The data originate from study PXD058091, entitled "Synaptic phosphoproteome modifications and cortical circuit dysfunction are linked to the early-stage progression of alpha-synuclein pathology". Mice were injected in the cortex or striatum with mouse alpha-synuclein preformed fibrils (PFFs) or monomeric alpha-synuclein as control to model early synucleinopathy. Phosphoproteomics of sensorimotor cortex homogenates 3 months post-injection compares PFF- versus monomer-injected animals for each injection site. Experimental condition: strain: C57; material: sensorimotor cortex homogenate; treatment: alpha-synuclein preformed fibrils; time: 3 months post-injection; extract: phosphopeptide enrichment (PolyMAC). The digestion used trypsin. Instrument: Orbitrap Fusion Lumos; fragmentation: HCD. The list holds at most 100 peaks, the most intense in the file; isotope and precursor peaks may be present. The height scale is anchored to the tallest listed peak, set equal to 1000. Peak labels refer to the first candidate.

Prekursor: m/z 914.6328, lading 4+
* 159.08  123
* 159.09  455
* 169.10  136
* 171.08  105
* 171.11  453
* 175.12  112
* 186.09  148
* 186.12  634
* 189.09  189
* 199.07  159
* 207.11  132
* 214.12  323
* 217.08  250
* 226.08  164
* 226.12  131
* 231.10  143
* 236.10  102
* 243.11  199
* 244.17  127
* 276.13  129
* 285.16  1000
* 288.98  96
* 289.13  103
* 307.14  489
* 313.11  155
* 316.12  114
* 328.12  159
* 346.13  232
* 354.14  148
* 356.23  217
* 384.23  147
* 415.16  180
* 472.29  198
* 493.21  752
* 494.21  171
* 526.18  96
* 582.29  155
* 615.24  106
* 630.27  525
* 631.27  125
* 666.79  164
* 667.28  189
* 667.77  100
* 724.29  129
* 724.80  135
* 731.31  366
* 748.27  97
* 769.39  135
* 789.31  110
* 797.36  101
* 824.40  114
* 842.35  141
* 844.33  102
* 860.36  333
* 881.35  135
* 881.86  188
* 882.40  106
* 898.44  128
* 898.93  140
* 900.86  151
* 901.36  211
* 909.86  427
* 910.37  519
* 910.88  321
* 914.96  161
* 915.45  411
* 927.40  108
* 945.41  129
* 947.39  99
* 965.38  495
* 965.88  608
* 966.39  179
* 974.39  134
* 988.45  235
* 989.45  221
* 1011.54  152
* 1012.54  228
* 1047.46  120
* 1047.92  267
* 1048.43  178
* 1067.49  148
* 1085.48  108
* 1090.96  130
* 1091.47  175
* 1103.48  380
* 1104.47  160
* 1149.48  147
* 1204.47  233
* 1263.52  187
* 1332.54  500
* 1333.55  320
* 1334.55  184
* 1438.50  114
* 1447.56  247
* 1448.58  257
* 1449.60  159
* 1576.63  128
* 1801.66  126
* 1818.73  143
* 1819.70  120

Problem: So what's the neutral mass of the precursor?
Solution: 3654.502 Da, from (m/z − 1.00728) × 4.

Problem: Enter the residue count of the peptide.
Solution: Residue count: 33.

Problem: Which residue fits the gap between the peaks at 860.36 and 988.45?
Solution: The match is lysine (K): gap 128.09, residue mass 128.09.

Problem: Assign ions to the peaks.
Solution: y2 +C(cam)K (307.14), y4 +GE (493.21), y5 +H (630.27), y6 +T (731.31), y7 +E (860.36), y8 +K (988.45), y9 +D (1103.48), y12 +GGD (1332.54), y12++ (666.79), y13 +D (1447.56), y13++ (724.29), y14 +E (1576.63), y16++ +GQ (881.35), y17 +G (1818.73), y17++ (909.86), y20++ +SFQ (1090.96), y23+++ +TEN (842.35), y25+++ +EW (947.39), b2 +AV (171.11), b3 +N (285.16), b4 +V (384.23), b9 (945.41), y2-H2O (289.13), y9-H2O (1085.48), y15-NH3++ (844.33), y17-NH3 (1801.66), y17-H2O++ (900.86), y17-NH3++ (901.36), y18-NH3++ (965.38), b6-H2O (582.29), b9-H2O (927.40), a4 (356.23), parent-NH3++++ (910.37), int(QG) (186.09), int(VN-CO) (186.12), int(SE-CO) (189.09), int(SE-H2O) (199.07), int(VN) (214.12), int(SE) (217.08), int(TE) (231.10), int(QGG) (243.11), int(FQ) (276.13), int(SEE-H2O) (328.12), int(SEE) (346.13), immonium W (159.09), y4 13C (494.21), y5 13C (631.27), y16++ 13C (881.86), y18-NH3++ 13C (965.88), y18-NH3++ 13C2 (966.39), y8 13C (989.45), y20++ 13C (1091.47), y12 13C (1333.55), y12 13C2 (1334.55), y13 13C (1448.58)

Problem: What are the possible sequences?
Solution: {"AVNVSEESEWTENSFQGGQEDGGDDKETHGEC(cam)K": "secure, 99%"}

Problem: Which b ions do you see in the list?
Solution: b2, b3, b4 and b9.